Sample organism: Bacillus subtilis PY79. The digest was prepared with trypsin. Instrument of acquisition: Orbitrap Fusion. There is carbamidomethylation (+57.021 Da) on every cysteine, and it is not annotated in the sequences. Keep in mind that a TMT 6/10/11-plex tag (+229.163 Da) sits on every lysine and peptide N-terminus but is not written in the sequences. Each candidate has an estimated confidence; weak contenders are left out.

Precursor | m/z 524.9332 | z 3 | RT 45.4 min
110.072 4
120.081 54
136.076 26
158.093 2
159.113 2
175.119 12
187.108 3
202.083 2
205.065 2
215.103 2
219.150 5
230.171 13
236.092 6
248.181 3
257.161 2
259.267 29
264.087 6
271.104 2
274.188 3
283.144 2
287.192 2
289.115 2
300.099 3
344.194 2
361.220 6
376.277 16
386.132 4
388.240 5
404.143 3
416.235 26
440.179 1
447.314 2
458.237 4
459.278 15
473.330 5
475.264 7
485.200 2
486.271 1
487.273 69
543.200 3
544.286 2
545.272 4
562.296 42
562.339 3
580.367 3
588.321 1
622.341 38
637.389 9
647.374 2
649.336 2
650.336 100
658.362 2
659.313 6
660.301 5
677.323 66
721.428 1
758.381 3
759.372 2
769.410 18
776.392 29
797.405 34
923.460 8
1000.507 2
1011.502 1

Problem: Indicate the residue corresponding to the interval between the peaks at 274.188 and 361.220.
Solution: Gap of 87.032 observed, consistent with residue mass 87.032 for serine (S).

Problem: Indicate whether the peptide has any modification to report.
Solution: No.

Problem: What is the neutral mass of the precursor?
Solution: Neutral mass: 1571.778 Da; formula: (m/z − 1.00728) × 3.

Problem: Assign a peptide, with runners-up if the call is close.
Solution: GEAYFVDSNSVR - 99%

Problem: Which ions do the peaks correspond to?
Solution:
Imm-F: 120.081
Imm-Y: 136.076
y1-NH3: 158.093
int(SV-CO): 159.113
y1: 175.119
int(SV): 187.108
int(SN): 202.083
int(VD): 215.103
tag ion: 230.171
y2-NH3: 257.161
int(SNS-H2O): 271.104
y2: 274.188
b1: 287.192
int(SNS): 289.115
y3-NH3: 344.194
y3: 361.220
a2: 388.240
int(DSNS): 404.143
b2: 416.235
y4-NH3: 458.237
a3: 459.278
y4: 475.264
b3: 487.273
y5-H2O: 544.286
y5-NH3: 545.272
y5: 562.296
a4: 622.341
b4: 650.336
y6-H2O: 659.313
y6-NH3: 660.301
y6: 677.323
y7-H2O: 758.381
y7-NH3: 759.372
a5: 769.410
y7: 776.392
b5: 797.405
y8: 923.460
b7: 1011.502